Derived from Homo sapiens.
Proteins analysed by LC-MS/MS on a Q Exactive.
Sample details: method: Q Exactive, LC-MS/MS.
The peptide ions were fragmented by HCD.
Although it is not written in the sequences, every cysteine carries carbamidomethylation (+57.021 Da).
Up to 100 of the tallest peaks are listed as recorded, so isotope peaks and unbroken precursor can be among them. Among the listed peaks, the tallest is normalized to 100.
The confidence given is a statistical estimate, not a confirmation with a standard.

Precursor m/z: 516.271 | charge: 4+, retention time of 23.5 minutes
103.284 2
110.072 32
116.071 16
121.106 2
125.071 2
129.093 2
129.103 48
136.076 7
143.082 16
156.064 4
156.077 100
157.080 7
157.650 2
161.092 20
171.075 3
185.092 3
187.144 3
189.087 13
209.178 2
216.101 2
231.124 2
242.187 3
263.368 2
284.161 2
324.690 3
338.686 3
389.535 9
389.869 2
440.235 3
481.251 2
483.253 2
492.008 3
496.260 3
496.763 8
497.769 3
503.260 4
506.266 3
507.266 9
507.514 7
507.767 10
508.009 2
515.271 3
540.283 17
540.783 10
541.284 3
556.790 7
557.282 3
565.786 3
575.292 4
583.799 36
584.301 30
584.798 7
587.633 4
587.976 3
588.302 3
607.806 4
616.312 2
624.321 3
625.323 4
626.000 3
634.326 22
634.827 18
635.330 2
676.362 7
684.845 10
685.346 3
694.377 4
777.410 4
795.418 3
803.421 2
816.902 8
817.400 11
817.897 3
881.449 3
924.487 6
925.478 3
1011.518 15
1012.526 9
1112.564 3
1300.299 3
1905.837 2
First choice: STIKYTTTSSSSRKSYKH, 99%
Chemical formula: C88H144N26O31
Explained intensity: 65%
Peak assignments: 110.07 is immonium H; 136.08 is immonium Y; 156.08 is y1; 157.08 is y1 isotope; 161.09 is a2; 171.08 is b2-H2O; 189.09 is b2; 242.19 is int IK; 284.16 is b3-H2O; 338.69 is b6-H2O++; 389.54 is y10+++; 389.87 is y10+++ isotope; 440.24 is b8-NH3++; 483.25 is b9-H2O++; 496.76 is y8++; 540.28 is y9++; 540.78 is y9++ isotope; 541.28 is y9++ 2nd isotope; 575.29 is y10-NH3++; 583.80 is y10++; 584.30 is y10++ isotope; 584.80 is y10++ 2nd isotope; 587.63 is y15+++; 625.32 is y16+++; 634.33 is y11++; 634.83 is y11++ isotope; 635.33 is y11++ 2nd isotope; 676.36 is b6-H2O; 684.85 is y12++; 685.35 is y12++ isotope; 694.38 is b6; 777.41 is b7-H2O; 795.42 is b7; 816.90 is y14++; 817.40 is y14++ isotope; 817.90 is y14++ 2nd isotope; 881.45 is b16-NH3++